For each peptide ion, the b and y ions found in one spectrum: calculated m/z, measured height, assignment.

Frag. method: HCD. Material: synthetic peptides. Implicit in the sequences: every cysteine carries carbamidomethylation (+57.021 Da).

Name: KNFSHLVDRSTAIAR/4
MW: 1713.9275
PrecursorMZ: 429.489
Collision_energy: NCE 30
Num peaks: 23
175.119 15 y1
246.156 5 y2
307.656 12 b5++
359.240 7 y3
364.198 2 b6++
367.884 3 y10+++
387.733 15 y7++
413.570 15 y11+++
430.277 5 y4
442.581 14 y12+++
445.246 23 y8++
477.246 3 b4
491.604 20 y13+++
494.780 100 y9++
529.618 56 y14+++
531.325 2 y5
551.322 85 y10++
614.305 16 b5
618.357 5 y6
619.852 21 y11++
663.368 39 y12++
678.855 2 b12++
736.902 5 y13++

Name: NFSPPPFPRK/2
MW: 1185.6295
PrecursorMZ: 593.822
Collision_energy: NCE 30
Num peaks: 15
147.113 3 y1
262.119 53 b2
322.698 6 y5++
349.151 21 b3
371.224 38 y6++
400.267 4 y3
419.750 100 y7++
446.203 1 b4
463.266 22 y8++
536.801 3 y9++
547.335 1 y4
644.388 22 y5
741.441 45 y6
838.493 99 y7
925.525 47 y8

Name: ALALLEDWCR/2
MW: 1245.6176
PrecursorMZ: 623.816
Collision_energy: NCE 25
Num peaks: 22
175.119 7 y1
185.128 62 b2
256.166 86 b3
335.150 9 y2
369.250 50 b4
383.153 1 y5++
439.695 9 y6++
482.334 14 b5
496.237 9 y7++
521.229 17 y3
531.755 12 y8++
588.298 2 y9++
611.376 4 b6
636.256 34 y4
726.403 2 b7
765.298 97 y5
878.383 100 y6
912.483 1 b8
991.467 39 y7
1062.504 47 y8
1072.513 1 b9
1175.588 1 y9

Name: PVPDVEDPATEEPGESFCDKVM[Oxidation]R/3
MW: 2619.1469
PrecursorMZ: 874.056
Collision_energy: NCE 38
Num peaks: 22
175.119 42 y1
197.128 100 b2
322.154 18 y2
409.208 9 b4
421.223 15 y3
486.225 7 y7++
508.277 5 b5
529.742 8 y8++
549.318 37 y4
622.774 11 y10++
637.319 6 b6
664.345 16 y5
671.300 47 y11++
752.346 18 b7
824.375 20 y6
934.911 12 y16++
971.444 12 y7
1058.476 23 y8
1244.540 11 y10
1279.569 27 b12
1341.593 60 y11
1470.635 8 y12

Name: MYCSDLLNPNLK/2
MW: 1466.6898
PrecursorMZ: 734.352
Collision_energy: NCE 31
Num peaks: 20
147.113 12 y1
260.197 7 y2
295.111 26 b2
374.240 4 y3
455.142 21 b3
471.293 100 y4
585.336 44 y5
587.300 5 y10++
657.201 4 b5
668.832 3 y11++
698.420 34 y6
811.504 23 y7
883.369 1 b7
926.531 32 y8
997.412 2 b8
1013.563 53 y9
1094.464 1 b9
1173.593 53 y10
1321.592 1 b11
1336.657 7 y11

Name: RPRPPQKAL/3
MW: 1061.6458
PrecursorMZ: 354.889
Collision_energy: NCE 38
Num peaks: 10
132.102 85 y1
203.139 16 y2
205.635 25 b3++
254.161 100 b2
302.688 16 b5++
331.234 9 y3
366.717 60 b6++
410.262 10 b3
430.764 82 b7++
604.368 18 b5

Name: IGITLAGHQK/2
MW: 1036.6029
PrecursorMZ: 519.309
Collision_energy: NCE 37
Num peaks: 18
147.113 6 y1
171.113 34 b2
270.648 1 y5++
275.171 18 y2
284.197 9 b3
327.190 5 y6++
377.714 10 y7++
385.245 13 b4
412.230 24 y3
462.767 5 y9++
469.252 44 y4
540.289 80 y5
653.373 55 y6
754.421 100 y7
763.446 1 b8
867.505 11 y8
891.505 1 b9
924.526 46 y9

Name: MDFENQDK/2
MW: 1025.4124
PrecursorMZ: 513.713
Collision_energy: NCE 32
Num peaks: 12
147.113 18 y1
247.075 60 b2
262.140 12 y2
390.198 9 y3
390.680 8 y6++
394.143 7 b3
448.193 1 y7++
504.241 44 y4
633.284 38 y5
637.229 1 b5
780.352 92 y6
895.379 100 y7